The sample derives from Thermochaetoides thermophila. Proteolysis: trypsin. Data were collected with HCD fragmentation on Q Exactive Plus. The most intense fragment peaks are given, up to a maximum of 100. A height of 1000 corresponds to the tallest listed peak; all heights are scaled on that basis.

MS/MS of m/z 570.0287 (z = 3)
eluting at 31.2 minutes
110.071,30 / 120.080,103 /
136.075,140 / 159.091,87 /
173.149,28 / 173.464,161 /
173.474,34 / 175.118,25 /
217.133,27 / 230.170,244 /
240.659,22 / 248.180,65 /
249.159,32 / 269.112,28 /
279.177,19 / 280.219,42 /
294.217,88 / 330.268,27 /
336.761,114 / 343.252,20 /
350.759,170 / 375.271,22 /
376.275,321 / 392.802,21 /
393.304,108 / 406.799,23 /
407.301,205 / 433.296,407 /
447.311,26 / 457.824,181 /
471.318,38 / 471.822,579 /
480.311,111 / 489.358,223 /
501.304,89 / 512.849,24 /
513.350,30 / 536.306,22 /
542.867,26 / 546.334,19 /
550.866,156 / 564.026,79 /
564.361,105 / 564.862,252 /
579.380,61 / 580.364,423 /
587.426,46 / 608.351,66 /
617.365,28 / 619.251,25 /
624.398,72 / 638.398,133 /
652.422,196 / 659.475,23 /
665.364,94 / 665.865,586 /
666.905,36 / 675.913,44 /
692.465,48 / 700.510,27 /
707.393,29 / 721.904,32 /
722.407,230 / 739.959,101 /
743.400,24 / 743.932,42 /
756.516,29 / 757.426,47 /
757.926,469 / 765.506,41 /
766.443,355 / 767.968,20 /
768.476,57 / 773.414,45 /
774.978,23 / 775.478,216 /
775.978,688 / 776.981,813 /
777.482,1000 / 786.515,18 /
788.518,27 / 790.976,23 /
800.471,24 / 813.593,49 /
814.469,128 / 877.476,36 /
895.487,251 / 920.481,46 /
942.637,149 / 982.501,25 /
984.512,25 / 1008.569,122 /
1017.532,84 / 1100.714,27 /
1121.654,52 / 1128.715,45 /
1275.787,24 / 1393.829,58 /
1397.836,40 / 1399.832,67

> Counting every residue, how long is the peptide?
It has 8 residues.

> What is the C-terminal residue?
K (lysine).

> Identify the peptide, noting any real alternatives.
[+229.1629]-K[+229.1629]LLEWFGK[+229.1629] 99%

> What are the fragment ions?
120.080 → F immonium
159.091 → W immonium
230.170 → intact tag
294.217 → b1^2+
350.759 → b2^2+
376.275 → y1
407.301 → b3^2+
433.296 → y2
471.822 → b4^2+
564.026 → precursor-H2O^3+
564.361 → precursor-H2O^3+ M+1
564.862 → b5^2+
580.364 → y3
587.426 → b1
638.398 → b6^2+
666.905 → b7^2+
700.510 → b2
766.443 → y4
813.593 → b3
877.476 → y5-H2O
895.487 → y5
942.637 → b4
1008.569 → y6
1100.714 → a5
1121.654 → y7
1128.715 → b5
1275.787 → b6